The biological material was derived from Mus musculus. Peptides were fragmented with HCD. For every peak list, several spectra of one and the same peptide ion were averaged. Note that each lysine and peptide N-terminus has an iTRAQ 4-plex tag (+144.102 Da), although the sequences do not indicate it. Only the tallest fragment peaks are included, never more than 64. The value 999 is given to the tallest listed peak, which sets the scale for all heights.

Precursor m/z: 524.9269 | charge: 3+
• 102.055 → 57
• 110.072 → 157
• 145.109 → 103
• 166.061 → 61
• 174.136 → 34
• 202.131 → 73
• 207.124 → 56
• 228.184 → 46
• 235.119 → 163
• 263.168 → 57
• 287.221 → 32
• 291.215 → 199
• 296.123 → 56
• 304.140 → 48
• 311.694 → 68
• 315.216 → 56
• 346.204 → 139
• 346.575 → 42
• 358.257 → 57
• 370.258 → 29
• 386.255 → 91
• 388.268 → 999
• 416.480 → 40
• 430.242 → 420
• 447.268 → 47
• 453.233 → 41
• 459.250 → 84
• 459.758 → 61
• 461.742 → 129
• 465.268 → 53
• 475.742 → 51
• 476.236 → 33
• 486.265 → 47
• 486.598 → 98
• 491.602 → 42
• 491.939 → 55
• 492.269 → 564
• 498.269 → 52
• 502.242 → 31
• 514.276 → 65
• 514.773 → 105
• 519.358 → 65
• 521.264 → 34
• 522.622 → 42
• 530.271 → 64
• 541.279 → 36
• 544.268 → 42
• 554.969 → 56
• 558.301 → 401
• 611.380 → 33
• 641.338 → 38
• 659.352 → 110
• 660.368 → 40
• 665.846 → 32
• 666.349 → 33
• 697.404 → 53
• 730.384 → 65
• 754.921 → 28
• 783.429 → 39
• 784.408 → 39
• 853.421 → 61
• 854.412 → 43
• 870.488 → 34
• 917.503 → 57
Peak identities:
mz,ion
291.215,y1 +K
388.268,y2 +P
263.168,y3 2+ +H
311.694,y4 2+ +P
202.131,b1 +G
315.216,b2 +L
430.242,b3 +D
558.301,b4 +Q
370.258,y2-H2O
346.204,y5-H3PO4 2+
917.503,y7-H3PO4
459.250,y7-H3PO4 2+
541.279,b4-NH3
853.421,b7-H3PO4
544.268,b9-H3PO4 2+
174.136,a1
287.221,a2
492.269,p-H3PO4 3+
207.124,internal PH-CO
235.119,internal PH
102.055,imm E
110.072,imm H
145.109,whole tag
459.758,y7-H3PO4 2+ isotope
854.412,b7-H3PO4 isotope
Candidates: {"GLDQPES(ph)PHPK": "99%"}
Formula: C60[13C]6H106N17[15N]2O23P
Calculated mass: 1571.7589 Da
Explained intensity: 66%
Organism: Mus musculus
Order not fixed by the main ion series: P5-S7